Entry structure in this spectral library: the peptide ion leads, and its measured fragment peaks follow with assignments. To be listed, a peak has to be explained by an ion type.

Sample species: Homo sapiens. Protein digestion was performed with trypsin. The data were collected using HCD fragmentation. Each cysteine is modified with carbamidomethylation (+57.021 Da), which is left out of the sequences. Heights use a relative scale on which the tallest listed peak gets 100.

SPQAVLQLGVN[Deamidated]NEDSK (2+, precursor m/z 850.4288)
BEGIN PEAKS
129.102[5] y1-H2O+
130.086[2] y1-NH3+
147.112[4] y1+
157.097[5] a2+
185.092[4] b2+
200.103[5] int(QA)
226.119[22] int(PQ)
234.145[22] y2+
295.140[11] b3-H2O+
297.155[14] int(PQA)
299.171[6] int(QAV)
313.152[11] b3+
349.172[10] y3+
356.193[5] a4+
366.177[11] b4-H2O+
384.188[55] b4+
396.225[10] int(PQAV)
455.262[21] a5+
465.245[10] b5-H2O+
466.230[6] b5-NH3+
478.214[8] y4+
483.256[74] b5+
509.311[4] int(PQAVL)
568.344[6] a6+
578.332[14] b6-H2O+
592.258[30] y5+
596.341[41] b6+
637.369[4] int(PQAVLQ)
706.391[6] b7-H2O+
707.283[33] y6+
724.400[22] b7+
806.353[15] y7+
819.474[6] b8-H2O+
820.462[10] b8-NH3+
837.484[35] b8+
845.369[4] y8-H2O+
846.357[4] y8-NH3+
863.376[100] y8+
876.497[3] b9-H2O+
894.504[4] b9+
976.456[40] y9+
993.577[10] b10+
1086.509[9] y10-H2O+
1087.494[28] y10-NH3+
1104.521[22] y10+
1108.605[3] b11+
1217.604[51] y11+
1316.665[15] y12+
1387.707[9] y13+
END PEAKS
Confidence: 0.98

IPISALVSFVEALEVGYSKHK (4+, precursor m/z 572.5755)
BEGIN PEAKS
110.072[21] immonium H
120.081[100] immonium F
129.103[9] y1-H2O+
147.113[8] y1+
157.134[45] int(AL-CO)
183.150[13] a2+
185.129[20] int(AL)
201.088[10] int(EA)
201.124[12] int(IS)
207.113[34] int(SF-CO)
211.145[11] b2+
219.149[13] int(FV-CO)
229.119[18] int(VE)
235.108[20] int(SF)
243.134[11] int(LE)
247.145[6] int(FV)
266.162[9] y2-H2O+
272.161[8] int(ISA)
280.166[7] int(PIS-H2O)
284.172[16] y2+
296.161[7] int(EAL-H2O)
298.177[8] int(PIS)
300.156[15] int(VEA)
314.172[11] int(EAL)
369.215[20] int(PISA)
385.242[9] int(ISAL)
443.215[7] int(EALE)
464.289[15] b5-H2O+
482.298[48] b5+
499.302[9] y4+
530.796[10] y9++
566.312[20] y10++
567.391[11] a6+
581.367[17] int(PISALV)
595.383[46] b6+
621.829[21] y11-H2O++
630.834[44] y11++
662.363[10] y5+
680.368[34] y12++
694.451[14] b7+
701.378[6] y6-H2O+
719.385[48] y6+
753.906[9] y13++
763.473[30] b8-H2O+
797.417[18] y14++
801.428[6] y7-NH3+
818.452[30] y7+
947.496[27] y8+
1060.584[13] y9+
1131.617[14] y10+
1260.664[8] y11+
END PEAKS
Confidence: 0.98